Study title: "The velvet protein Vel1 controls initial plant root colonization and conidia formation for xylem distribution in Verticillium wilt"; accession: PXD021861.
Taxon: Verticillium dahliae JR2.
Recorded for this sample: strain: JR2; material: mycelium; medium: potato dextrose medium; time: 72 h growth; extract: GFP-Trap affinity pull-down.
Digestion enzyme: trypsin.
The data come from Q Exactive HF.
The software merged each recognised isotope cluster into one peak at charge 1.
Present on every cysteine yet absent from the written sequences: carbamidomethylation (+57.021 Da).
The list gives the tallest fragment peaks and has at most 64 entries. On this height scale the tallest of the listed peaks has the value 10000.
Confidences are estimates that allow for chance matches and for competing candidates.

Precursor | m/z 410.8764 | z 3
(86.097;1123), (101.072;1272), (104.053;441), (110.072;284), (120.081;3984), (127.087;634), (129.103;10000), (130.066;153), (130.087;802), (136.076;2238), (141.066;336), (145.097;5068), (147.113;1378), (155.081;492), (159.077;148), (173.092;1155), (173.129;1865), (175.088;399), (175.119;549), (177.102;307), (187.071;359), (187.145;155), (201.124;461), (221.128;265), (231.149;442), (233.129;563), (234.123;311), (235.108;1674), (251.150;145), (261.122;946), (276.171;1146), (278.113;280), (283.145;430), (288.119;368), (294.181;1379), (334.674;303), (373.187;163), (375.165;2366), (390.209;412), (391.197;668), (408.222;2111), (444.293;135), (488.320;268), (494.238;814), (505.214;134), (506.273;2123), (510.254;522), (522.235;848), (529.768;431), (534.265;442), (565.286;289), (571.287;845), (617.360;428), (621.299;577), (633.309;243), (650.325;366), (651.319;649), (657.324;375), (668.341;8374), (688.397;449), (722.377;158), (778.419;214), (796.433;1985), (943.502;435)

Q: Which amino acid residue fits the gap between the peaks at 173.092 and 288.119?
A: Difference 115.027, in line with aspartate (D) (residue mass 115.027).

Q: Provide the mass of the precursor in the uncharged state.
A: 1229.607 Da, the result of (m/z minus 1.00728) times 3.

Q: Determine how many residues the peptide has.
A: Its length is 10 residues.

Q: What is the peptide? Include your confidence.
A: TADFKPYNFK
Posterior probability: 99%

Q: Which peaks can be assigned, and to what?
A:
mz,ion
120.08,imm(F)
129.10,y1-H2O
130.09,y1-NH3
136.08,imm(Y)
145.10,a2
147.11,y1
155.08,b2-H2O
159.08,int AD-CO
173.09,b2
187.07,int AD
233.13,int PY-CO
261.12,int PY
276.17,y2-H2O
278.11,int YN
288.12,b3
294.18,y2
334.67,y5²⁺
375.17,int PYN
390.21,y6-NH3²⁺
391.20,y3-NH3
408.22,y3
522.24,int PYNF
529.77,y8²⁺
565.29,y9²⁺
571.29,y4
651.32,y5-NH3
668.34,y5
796.43,y6
943.50,y7

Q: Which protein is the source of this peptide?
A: Phenylalanine--tRNA ligase alpha subunit (BJF96_g2059, A0A2J8DX05), residues 206 to 215; it is shared, with other genes numbering 1.

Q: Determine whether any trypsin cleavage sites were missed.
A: None were missed.

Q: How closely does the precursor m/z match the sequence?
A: The error is -0.6 ppm relative to the theoretical m/z of 410.8766.